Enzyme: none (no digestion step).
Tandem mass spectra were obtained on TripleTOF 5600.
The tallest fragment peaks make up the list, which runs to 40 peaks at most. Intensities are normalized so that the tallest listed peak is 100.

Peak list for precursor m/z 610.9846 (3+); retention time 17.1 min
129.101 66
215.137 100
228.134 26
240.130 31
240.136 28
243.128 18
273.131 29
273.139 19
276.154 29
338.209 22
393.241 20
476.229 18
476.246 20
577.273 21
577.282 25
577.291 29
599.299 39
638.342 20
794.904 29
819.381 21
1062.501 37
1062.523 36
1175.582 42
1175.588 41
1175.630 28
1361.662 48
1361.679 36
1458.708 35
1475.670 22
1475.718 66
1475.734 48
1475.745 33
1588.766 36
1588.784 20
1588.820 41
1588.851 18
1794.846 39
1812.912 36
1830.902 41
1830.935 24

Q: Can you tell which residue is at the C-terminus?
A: It is glutamate (E).

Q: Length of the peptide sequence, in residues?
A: A total of 15 residues.

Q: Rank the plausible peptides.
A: EIINWLDKNQTAEKE, 99%

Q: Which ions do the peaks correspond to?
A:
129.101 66 ?
215.137 100 a2
228.134 26 ?
240.130 31 ?
240.136 28 ?
243.128 18 b2
273.131 29 ?
273.139 19 ?
276.154 29 y2
338.209 22 b3-H2O
393.241 20 ?
476.229 18 y4
476.246 20 ?
577.273 21 ?
577.282 25 y5
577.291 29 ?
599.299 39 ?
638.342 20 ?
794.904 29 y13^2
819.381 21 y7
1062.501 37 y9
1062.523 36 ?
1175.582 42 ?
1175.588 41 y10
1175.630 28 ?
1361.662 48 y11
1361.679 36 ?
1458.708 35 ?
1475.670 22 ?
1475.718 66 y12
1475.734 48 ?
1475.745 33 ?
1588.766 36 ?
1588.784 20 y13
1588.820 41 ?
1588.851 18 ?
1794.846 39 ?
1812.912 36 ?
1830.902 41 prec
1830.935 24 ?

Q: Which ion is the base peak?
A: m/z 215.137 is labelled a2, which refers to the first 2 residues (EI), charge 1+, minus CO.